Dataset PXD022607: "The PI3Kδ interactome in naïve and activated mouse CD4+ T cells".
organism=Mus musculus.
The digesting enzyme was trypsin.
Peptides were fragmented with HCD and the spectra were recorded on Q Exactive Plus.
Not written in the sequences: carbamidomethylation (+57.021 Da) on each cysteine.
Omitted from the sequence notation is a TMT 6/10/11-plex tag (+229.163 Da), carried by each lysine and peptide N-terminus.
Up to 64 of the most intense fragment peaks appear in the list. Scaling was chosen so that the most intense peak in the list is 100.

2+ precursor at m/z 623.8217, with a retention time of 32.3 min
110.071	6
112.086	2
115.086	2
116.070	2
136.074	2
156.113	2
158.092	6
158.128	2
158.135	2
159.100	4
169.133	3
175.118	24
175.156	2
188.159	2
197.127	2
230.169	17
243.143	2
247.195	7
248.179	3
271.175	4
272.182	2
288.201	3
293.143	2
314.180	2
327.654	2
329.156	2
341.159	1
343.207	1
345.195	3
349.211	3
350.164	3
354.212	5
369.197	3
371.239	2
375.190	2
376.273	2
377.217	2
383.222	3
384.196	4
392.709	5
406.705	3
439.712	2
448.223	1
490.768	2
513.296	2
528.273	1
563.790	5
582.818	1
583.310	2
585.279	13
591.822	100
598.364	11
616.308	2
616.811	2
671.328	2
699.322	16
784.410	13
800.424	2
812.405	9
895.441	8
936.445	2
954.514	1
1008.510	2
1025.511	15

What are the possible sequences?
* H[+15.9949]SDNIM[+15.9949]IR, probability 90%

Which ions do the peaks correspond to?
[(591.822, "precursor-CH4SO^2"), (175.118, "y1"), (230.169, "cleaved tag"), (699.322, "b4"), (585.279, "b3"), (784.410, "a5"), (598.364, "y5-CH4SO"), (812.405, "b5"), (895.441, "b6-CH4SO"), (110.071, "Imm-H"), (158.092, "y1-NH3"), (271.175, "y2-NH3"), (288.201, "y2"), (406.705, "b5^2"), (383.222, "b1"), (350.164, "b4^2"), (371.239, "y3-CH4SO"), (671.328, "a4"), (800.424, "y7-CH4SO"), (112.086, "Imm-R-NH3"), (341.159, "b4-H2O^2")]

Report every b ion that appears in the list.
b1, b3, b4 and b5.

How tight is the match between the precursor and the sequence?
With a calculated m/z of 623.8242, the error comes to -4.0 ppm.